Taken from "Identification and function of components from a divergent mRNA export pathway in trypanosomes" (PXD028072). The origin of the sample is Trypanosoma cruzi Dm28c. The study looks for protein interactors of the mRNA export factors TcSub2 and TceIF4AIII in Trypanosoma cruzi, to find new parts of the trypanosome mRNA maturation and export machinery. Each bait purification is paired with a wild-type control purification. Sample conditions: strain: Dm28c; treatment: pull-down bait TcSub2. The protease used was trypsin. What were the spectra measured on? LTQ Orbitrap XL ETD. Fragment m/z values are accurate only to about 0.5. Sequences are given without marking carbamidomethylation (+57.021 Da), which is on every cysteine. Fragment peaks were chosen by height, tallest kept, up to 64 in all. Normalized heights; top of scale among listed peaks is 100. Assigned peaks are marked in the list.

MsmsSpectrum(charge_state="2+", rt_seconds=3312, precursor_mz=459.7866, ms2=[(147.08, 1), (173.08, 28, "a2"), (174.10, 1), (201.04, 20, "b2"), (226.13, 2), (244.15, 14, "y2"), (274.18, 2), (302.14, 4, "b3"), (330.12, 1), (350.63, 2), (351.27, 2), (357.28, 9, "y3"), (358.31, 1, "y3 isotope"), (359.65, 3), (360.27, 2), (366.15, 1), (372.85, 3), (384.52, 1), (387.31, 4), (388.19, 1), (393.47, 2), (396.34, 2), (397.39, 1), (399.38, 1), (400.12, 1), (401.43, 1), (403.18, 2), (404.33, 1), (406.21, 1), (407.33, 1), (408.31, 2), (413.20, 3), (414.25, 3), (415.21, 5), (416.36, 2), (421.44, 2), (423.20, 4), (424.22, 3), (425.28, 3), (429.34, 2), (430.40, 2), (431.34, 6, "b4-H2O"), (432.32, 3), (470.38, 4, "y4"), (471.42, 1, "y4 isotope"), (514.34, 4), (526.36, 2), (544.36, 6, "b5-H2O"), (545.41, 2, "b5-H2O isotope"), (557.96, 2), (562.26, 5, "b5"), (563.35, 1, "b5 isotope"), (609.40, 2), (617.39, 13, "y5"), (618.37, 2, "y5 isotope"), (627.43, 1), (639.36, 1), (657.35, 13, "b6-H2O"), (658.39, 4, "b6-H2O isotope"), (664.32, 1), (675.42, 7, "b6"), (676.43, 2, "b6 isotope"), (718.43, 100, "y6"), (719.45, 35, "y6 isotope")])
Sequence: SITFLIPK [99%]
Modifications: none
Elemental formula: C45H75N9O11
Monoisotopic mass: 917.5586 Da
Backbone bonds with an ion: 5 of 7
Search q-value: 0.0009
Organism: Trypanosoma cruzi
Observed mass: 917.559 Da
Stretches of unproven order: S1-I2, P7-K8